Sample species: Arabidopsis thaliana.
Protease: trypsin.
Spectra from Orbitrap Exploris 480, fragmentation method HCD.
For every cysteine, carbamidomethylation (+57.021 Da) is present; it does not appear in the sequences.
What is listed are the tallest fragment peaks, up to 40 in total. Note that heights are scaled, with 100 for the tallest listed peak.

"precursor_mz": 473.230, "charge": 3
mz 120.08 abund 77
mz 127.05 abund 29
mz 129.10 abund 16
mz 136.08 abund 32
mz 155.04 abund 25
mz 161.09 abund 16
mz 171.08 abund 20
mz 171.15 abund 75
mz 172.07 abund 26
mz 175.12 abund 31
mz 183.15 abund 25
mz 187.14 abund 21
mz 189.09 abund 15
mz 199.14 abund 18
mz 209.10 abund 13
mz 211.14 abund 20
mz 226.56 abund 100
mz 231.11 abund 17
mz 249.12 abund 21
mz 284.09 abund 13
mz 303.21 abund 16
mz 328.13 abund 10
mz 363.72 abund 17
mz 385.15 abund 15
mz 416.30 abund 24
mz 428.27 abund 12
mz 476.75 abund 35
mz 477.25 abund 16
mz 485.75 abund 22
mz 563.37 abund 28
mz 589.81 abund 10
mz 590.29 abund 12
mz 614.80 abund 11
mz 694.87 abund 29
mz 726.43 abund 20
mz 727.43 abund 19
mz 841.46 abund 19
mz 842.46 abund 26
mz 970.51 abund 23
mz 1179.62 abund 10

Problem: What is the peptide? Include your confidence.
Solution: GNEFEDYFLKR (0.99)

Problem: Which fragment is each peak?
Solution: 120.08 -> imm. F, 136.08 -> imm. Y, 155.04 -> b2-NH3, 172.07 -> b2, 175.12 -> y1, 284.09 -> b3-NH3, 303.21 -> y2, 363.72 -> y5^2, 416.30 -> y3, 476.75 -> y7-H2O^2, 485.75 -> y7^2, 563.37 -> y4, 614.80 -> y9-H2O^2, 726.43 -> y5, 841.46 -> y6

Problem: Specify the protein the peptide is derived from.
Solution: DEAD-box ATP-dependent RNA helicase 12 (RH12, Q9M2E0), residues 123 to 133 (other genes whose proteins hold it: 5).

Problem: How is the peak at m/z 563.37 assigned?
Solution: That peak, m/z 563.37, is y4: the last 4 residues (FLKR), charge 1+.